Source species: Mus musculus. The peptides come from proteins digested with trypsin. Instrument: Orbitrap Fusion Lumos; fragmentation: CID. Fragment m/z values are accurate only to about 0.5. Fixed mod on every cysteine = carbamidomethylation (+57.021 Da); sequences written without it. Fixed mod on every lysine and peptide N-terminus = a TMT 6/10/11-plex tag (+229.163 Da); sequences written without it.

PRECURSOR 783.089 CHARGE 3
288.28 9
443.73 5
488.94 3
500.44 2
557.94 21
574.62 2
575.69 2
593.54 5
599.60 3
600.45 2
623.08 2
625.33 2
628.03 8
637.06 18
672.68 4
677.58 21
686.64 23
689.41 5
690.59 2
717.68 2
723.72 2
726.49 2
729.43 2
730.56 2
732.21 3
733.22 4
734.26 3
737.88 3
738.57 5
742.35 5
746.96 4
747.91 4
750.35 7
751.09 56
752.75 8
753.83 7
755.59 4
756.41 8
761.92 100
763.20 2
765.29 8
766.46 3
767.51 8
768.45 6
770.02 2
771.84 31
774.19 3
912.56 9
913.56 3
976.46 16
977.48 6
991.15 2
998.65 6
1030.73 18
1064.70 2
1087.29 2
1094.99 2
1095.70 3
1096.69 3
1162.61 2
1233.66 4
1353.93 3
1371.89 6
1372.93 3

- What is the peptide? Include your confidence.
  LKGEIDASVPEM[Oxidation]EADLR
Probability: 0.99
Lower-ranked matches: n/a

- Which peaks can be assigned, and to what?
  y_2: 288.28
y_8^2+: 488.94
b_6^2+: 557.94
b_7^2+: 593.54
b_8^2+: 637.06
a_2: 672.68
b_9-H2O^2+: 677.58
b_9^2+: 686.64
y_6: 750.35
y_8: 976.46
y_8 13C: 977.48
b_15^2+: 1030.73
b_16^2+: 1087.29
y_10: 1162.61
y_11: 1233.66
b_9-H2O: 1353.93
b_9: 1371.89
b_9 13C: 1372.93

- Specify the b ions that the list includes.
  b6, b7, b8, b9, b15 and b16.

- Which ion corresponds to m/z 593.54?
  m/z 593.54 is assigned as b_7^2+, that is, the first 7 residues (LKGEIDA), charge 2+.